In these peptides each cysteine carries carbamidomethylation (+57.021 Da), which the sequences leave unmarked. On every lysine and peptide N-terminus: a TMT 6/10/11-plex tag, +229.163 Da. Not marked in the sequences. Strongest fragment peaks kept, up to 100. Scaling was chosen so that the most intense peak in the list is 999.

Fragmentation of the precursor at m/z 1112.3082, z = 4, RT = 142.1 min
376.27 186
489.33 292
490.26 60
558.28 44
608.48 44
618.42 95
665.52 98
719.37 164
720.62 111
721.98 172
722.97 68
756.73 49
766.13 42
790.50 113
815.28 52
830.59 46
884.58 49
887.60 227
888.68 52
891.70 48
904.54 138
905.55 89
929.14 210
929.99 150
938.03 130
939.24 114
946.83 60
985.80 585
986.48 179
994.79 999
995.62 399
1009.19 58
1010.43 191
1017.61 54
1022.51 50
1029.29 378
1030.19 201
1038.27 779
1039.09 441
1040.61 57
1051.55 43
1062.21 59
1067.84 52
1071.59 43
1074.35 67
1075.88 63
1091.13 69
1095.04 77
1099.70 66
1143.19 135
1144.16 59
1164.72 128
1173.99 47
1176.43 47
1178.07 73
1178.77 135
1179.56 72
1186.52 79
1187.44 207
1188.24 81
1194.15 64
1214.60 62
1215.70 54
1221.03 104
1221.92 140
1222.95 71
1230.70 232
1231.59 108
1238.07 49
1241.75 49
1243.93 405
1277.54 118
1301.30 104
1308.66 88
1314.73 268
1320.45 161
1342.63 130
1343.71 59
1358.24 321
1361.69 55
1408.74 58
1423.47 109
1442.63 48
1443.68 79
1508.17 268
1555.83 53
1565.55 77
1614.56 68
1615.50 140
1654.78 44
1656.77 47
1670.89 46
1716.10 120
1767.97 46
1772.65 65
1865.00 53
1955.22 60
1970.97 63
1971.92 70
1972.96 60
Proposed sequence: HLYNEDNVDISEDTLSPITDVNEAVDVSDLNATEIK (90%)
Monoisotopic mass: 4445.2015 Da
Explained intensity: 31%
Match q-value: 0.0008
From protein: Centrosomal protein of 44 kDa (CEP44, Q9C0F1)
Measured neutral mass: 4445.204 Da
Stretches of unproven order: H1-V8, S11-T14, P17-I18, T19-D29
Annotation: [(376.27, "y1"), (489.33, "y2"), (490.26, "y2 isotope"), (618.42, "y3"), (665.52, "b9^2+"), (719.37, "y4"), (721.98, "b10^2+"), (790.50, "y5"), (887.60, "b13^2+ or y6-NH3"), (904.54, "y6"), (905.55, "y6 isotope"), (938.03, "b14^2+"), (994.79, "b15^2+"), (1017.61, "y7"), (1038.27, "b16^2+"), (1143.19, "b18^2+"), (1214.60, "b8"), (1215.70, "b8 isotope"), (1221.03, "y21-H2O^2+"), (1442.63, "b10")]

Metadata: The sample originates from Homo sapiens. Live SH-SY5Y cells treated with probe (5 µM) ± competitor (25 µM) 30 min; lysis, CuAAC click to biotin-azide, MeOH/CHCl3 precipitation, reduction/alkylation, streptavidin enrichment, on-bead trypsin digestion, TMT labelling, fractionation; Orbitrap Fusion Lumos. Sample conditions: strain: SH-SY5Y; material: cell lysate; extract: streptavidin enrichment of probe-labelled proteins. Proteins were cut into peptides with trypsin. Fragmentation by CID; spectra measured on Orbitrap Fusion Lumos. MS2 resolution: low (0.5 m/z tolerance).